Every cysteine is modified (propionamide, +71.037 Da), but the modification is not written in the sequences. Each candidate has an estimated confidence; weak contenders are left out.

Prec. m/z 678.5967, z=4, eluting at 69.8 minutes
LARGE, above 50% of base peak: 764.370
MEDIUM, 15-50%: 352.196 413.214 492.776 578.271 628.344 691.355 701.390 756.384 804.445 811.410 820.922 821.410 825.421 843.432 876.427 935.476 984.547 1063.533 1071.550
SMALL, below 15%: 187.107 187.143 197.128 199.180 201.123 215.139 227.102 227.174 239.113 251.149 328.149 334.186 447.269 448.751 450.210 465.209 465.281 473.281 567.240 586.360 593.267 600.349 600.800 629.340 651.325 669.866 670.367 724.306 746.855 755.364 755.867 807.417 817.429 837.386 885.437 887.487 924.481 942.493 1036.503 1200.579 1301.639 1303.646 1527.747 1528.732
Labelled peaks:
450.210,y3 +TCR
578.271,y4 +Q
691.355,y5 +L
804.445,y6 +L
935.476,y7 +M
1063.533,y8 +Q
1200.579,y9 +H
600.800,y9(2+)
1301.639,y10 +T
651.325,y10(2+)
1527.747,y12 +PE
764.370,y12(2+)
820.922,y13(2+) +L
885.437,y14(2+) +E
251.149,b2 +LH
352.196,b3 +T
465.281,b4 +I
628.344,b5 +Y
843.432,b7 +QS
942.493,b8 +V
1071.550,b9 +E
756.384,b13(2+)
755.364,y12-H2O(2+)
755.867,y12-NH3(2+)
876.427,y14-H2O(2+)
334.186,b3-H2O
447.269,b4-H2O
825.421,b7-H2O
413.214,b7-H2O(2+)
924.481,b8-H2O
600.349,a5
187.107,SV internal
187.143,TI-CO internal
197.128,TI-H2O internal
199.180,LL-CO internal
215.139,TI internal
227.102,PE internal
227.174,LL internal
239.113,HT internal
328.149,PET internal
465.209,PETH internal
593.267,PETHQ internal
724.306,PETHQM internal
Putative IDs:
  LHTIYQSVELPETHQMLLQTCR, almost certain
Modified residues: only the fixed ones
Calculated monoisotopic mass: 2710.3571 Da
Explained intensity: 75%
Backbone bonds with an ion: 16 of 21
Protein match: Short-chain specific acyl-CoA dehydrogenase, mitochondrial (ACADS, P16219)
Termini: one end was not made by the enzyme

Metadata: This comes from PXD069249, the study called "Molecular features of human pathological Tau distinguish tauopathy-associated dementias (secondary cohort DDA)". The analysed material came from Homo sapiens. Sample conditions: material: brain tissue, Brodmann area 39; extract: sarkosyl-insoluble fraction; clinical group: Pick's disease. Peptides were produced with trypsin as the protease. Instrument used: Q Exactive HF. Fragmentation used: HCD.